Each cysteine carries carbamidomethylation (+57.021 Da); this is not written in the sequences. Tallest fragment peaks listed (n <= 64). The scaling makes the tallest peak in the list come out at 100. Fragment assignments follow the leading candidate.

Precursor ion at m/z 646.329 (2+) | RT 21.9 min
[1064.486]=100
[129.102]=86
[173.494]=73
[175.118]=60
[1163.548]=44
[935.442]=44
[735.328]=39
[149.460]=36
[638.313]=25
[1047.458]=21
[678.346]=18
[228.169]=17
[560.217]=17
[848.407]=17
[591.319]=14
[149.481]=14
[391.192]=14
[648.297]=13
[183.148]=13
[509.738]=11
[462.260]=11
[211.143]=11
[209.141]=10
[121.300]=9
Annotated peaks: 175.118 -> y1 +R, 391.192 -> y3 +SE, 648.297 -> y5 +QE, 735.328 -> y6 +S, 848.407 -> y7 +L, 935.442 -> y8 +S, 1064.486 -> y9 +E, 1163.548 -> y10 +V, 228.169 -> b2 +KV, 1047.458 -> y9-NH3, 211.143 -> b2-NH3
Best match: KVESLSQESER [confident]
Modifications: none; Monoisotopic mass: 1290.6416 Da; Backbone bonds with an ion: 8 of 10; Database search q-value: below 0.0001; Order taken from the database: Q7-E8, S9-E10

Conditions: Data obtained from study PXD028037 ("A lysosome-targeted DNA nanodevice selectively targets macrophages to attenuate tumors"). The material is from Mus musculus. Peptides were produced with trypsin as the protease. MS instrument: Orbitrap Fusion Lumos | fragmentation: HCD.